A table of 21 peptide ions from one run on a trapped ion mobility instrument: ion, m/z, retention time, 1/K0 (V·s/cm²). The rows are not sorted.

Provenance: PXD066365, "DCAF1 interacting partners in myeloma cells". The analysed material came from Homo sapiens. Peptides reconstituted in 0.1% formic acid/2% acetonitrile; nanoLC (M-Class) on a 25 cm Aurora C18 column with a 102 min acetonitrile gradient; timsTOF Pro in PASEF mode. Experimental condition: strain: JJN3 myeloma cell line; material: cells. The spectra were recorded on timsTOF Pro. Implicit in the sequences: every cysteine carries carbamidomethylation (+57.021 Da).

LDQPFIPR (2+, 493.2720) RT 62.7 min; 1/K0 = 0.811
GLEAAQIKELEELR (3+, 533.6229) RT 81.6 min; 1/K0 = 0.779
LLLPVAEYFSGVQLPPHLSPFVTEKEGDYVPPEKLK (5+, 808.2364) RT 107.9 min; 1/K0 = 1.018
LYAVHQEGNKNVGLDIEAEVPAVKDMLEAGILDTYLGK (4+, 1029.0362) RT 110.5 min; 1/K0 = 1.026
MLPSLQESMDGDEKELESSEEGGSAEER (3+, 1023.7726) RT 84.9 min; 1/K0 = 1.096
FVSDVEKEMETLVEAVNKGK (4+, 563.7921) RT 103.2 min; 1/K0 = 0.855
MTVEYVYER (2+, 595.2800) RT 60.4 min; 1/K0 = 0.894
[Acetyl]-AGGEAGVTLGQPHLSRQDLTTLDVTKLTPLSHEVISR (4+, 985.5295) RT 96.4 min; 1/K0 = 1.163
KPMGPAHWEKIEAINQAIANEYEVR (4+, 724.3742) RT 86.2 min; 1/K0 = 0.928
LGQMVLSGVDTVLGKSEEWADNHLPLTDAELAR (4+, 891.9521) RT 109.9 min; 1/K0 = 1.051
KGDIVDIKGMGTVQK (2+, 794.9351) RT 51.3 min; 1/K0 = 1.026
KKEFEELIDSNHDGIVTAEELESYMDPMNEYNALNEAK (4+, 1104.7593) RT 107.2 min; 1/K0 = 1.002
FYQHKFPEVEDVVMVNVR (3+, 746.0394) RT 85.4 min; 1/K0 = 0.862
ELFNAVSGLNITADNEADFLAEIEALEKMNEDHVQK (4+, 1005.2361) RT 112.7 min; 1/K0 = 1.120
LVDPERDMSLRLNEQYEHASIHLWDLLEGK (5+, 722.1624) RT 105.3 min; 1/K0 = 0.952
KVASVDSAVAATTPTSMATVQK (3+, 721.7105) RT 62.2 min; 1/K0 = 0.881
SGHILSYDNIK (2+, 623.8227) RT 48.9 min; 1/K0 = 0.905
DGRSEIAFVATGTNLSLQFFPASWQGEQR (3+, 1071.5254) RT 109.8 min; 1/K0 = 1.075
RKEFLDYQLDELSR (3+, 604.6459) RT 72.8 min; 1/K0 = 0.824
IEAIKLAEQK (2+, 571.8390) RT 45.7 min; 1/K0 = 0.909
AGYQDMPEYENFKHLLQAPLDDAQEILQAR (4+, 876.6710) RT 111.2 min; 1/K0 = 1.039